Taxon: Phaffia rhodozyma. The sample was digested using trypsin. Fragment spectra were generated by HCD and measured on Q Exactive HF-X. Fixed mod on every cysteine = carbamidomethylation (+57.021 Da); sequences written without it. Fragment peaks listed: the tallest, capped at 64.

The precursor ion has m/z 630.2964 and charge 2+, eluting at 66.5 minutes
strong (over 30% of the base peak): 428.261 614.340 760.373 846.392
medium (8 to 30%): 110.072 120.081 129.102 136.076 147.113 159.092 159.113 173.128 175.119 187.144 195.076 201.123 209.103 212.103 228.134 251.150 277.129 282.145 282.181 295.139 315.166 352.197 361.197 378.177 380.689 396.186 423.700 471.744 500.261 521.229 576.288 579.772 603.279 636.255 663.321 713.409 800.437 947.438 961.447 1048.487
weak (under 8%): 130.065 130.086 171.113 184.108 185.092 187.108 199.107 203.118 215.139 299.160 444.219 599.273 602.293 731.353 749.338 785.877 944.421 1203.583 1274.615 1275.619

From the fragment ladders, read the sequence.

The neutral mass of the precursor (m/z 630.2964, 2+) is 1258.578 Da.

y-ion series, C-terminus onward, starting at 19.018 (water plus a proton):
y1 175.119: +156.101 = R
y2 361.197: +186.078 = W
y3 521.229: +160.032 = C(+57.02)
y4 636.255: +115.026 = D
y5 749.338: +113.083 = L/I
y6 846.392: +97.054 = P
y7 947.438: +101.046 = T
y8 1048.487: +101.049 = T
What is left from the last y ion to MH+: 211.10 = a gap that fits N + P (order open)

These steps get as far as <211.10>TTPLDCWR, leaving the gaps open. I and L are not distinguished.

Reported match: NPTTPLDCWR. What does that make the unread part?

The gap of 211.10 is NP, calculated 211.096.
Peptide mass: 1258.576 Da (calculated).

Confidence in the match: 99%
Peak identities:
mz,ion
159.092,imm(W)
175.119,y1
184.108,a2
195.076,b2-NH3
212.103,b2
295.139,b3-H2O
361.197,y2
396.186,b4-H2O
423.700,y6++
521.229,y3
636.255,y4
749.338,y5
846.392,y6
947.438,y7
1048.487,y8